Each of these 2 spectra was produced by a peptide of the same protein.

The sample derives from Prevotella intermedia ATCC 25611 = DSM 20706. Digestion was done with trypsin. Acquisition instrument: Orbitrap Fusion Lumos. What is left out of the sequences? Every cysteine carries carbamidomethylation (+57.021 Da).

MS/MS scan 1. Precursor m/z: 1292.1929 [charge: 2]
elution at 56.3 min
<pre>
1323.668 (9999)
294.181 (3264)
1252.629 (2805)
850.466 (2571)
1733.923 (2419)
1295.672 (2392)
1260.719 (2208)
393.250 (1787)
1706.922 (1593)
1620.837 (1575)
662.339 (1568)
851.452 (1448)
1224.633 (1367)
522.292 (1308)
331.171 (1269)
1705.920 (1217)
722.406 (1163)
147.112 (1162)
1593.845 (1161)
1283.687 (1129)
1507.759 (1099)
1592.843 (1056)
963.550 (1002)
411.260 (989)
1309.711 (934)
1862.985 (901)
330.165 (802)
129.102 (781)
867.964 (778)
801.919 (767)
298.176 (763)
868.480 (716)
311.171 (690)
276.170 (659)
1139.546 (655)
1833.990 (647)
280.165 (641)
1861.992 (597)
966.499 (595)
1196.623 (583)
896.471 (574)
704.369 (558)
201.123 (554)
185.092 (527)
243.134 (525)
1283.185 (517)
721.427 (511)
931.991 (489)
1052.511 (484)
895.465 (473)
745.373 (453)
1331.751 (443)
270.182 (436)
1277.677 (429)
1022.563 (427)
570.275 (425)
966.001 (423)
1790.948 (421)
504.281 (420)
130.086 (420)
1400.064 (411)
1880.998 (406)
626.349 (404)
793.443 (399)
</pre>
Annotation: y1 (147.112) | y2 (294.181) | y3 (393.250) | y4 (522.292) | y6 (722.406) | y7 (793.443) | y8 (850.466) | y9 (963.550) | y12 (1260.719) | y13 (1331.751) | b3 (331.171) | b6 (704.369) | b9 (1052.511) | b10 (1139.546) | b11 (1252.629) | b12 (1323.668) | b12++ (662.339) | b14 (1507.759) | b15 (1620.837) | b16 (1733.923) | b17 (1790.948) | b18 (1861.992) | y1-H2O (129.102) | y1-NH3 (130.086) | y2-H2O (276.170) | y4-H2O (504.281) | y18-NH3 (1862.985) | y18-NH3++ (931.991) | b14-H2O++ (745.373) | b15-H2O++ (801.919) | b19-H2O++ (966.001) | b19-NH3++ (966.499) | a11 (1224.633) | a12 (1295.672) | a15 (1592.843) | a16 (1705.920) | a18 (1833.990) | parent-H2O++ (1283.185) | parent-NH3++ (1283.687) | int(PS) (185.092) | int(SL) (201.123) | int(LE) (243.134) | int(PSI-H2O) (280.165) | int(PSI) (298.176) | int(SLE) (330.165) | int(PSII) (411.260) | a15 isotope (1593.845) | a16 isotope (1706.922)
Peptide: SSRPYLFSNSLAPSIIGASLEVFK, probability 0.99

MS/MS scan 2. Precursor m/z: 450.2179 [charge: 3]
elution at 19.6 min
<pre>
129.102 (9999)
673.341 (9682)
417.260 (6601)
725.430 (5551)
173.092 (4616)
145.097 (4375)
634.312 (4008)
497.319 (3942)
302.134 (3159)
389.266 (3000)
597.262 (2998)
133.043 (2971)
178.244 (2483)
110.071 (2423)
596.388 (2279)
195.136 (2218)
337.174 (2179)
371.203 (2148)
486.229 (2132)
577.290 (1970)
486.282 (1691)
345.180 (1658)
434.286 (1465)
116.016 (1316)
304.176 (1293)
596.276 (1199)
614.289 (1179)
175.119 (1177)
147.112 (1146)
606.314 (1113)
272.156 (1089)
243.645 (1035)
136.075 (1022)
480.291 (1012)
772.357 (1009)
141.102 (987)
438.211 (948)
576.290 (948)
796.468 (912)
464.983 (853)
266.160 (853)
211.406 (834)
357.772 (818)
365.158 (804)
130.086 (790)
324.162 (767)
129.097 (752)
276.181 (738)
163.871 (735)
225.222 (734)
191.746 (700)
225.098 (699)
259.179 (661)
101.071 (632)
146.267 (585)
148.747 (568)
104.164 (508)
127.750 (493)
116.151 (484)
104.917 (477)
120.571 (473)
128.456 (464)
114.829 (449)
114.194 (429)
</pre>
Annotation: y1 (147.112) | y3 (371.203) | y4 (486.229) | y5 (614.289) | y7 (772.357) | b2 (304.176) | b3 (417.260) | b4 (577.290) | b5 (634.312) | y1-H2O (129.102) | y1-NH3 (130.086) | y2-H2O (266.160) | y5-H2O (596.276) | y5-NH3 (597.262) | a2 (276.181) | a3 (389.266) | a5 (606.314) | imm. Q (101.071) | imm. H (110.071) | imm. C(cam) (133.043)
Peptide: RFICGTQDSHK, probability 0.99

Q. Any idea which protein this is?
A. 2-amino-3-ketobutyrate coenzyme A ligase (kbl, A0A2G9II59).

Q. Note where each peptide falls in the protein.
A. RFICGTQDSHK (79-89), SSRPYLFSNSLAPSIIGASLEVFK (264-287).

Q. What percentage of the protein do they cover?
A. 35 out of 395 residues (9%).